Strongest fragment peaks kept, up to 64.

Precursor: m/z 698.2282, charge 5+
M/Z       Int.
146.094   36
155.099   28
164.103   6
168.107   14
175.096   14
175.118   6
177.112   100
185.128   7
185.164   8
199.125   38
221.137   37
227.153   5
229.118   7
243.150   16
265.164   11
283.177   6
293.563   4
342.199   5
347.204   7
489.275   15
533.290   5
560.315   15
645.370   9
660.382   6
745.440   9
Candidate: LVEVQVVLILAYC[Carbamidomethyl]SIILLGVVGNSLVIHVIIK
Probability correct: 60%
Alternatives: none close
Precursor neutral mass: 3486.105 Da
Identified fragments:
185.164 → a2
342.199 → b3

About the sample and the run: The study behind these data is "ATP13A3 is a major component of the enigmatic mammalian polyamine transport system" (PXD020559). The sample is from Cricetulus griseus. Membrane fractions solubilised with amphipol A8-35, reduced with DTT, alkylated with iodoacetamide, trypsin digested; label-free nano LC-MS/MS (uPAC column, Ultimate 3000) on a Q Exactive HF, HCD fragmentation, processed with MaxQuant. Experimental condition: strain: CHO cells; material: cells; extract: membrane fraction. enzyme=trypsin. The instrument was Q Exactive HF. Fragments with a clear isotope pattern were recalculated as singly charged ions.